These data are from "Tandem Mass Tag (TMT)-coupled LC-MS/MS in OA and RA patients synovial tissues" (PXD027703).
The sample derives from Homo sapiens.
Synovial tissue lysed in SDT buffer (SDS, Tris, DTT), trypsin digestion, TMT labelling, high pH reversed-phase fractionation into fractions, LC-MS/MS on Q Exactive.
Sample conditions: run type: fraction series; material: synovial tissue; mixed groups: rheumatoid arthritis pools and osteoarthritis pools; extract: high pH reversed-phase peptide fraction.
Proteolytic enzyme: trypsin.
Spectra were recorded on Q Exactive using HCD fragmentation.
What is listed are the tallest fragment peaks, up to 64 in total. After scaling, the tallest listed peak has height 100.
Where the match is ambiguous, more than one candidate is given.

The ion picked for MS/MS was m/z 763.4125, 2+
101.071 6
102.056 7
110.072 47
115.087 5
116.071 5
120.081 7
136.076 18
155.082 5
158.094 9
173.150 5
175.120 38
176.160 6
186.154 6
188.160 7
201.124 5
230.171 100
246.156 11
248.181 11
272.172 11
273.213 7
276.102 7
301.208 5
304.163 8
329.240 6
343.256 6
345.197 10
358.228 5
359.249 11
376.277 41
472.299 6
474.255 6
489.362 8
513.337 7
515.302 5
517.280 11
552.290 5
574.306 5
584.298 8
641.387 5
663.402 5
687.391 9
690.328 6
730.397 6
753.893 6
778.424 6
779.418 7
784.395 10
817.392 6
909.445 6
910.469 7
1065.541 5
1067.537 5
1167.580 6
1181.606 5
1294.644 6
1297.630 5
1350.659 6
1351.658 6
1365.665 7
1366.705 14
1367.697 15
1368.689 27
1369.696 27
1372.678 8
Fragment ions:
immonium Q: 101.071
immonium H: 110.072
y1-17: 158.094
y1: 175.120
tag ion: 230.171
b1: 345.197
b3: 574.306
b8(2+): 584.298
b4: 687.391
b8: 1167.580
Call: [TMT6plex]-DTQIHLDDALR, long shot, 30%; or [TMT6plex]-DTQLHLDDALR, long shot, 30%; or [TMT6plex]-DTQLHLDDAIR, long shot, 30%
Precursor neutral mass: 1524.810 Da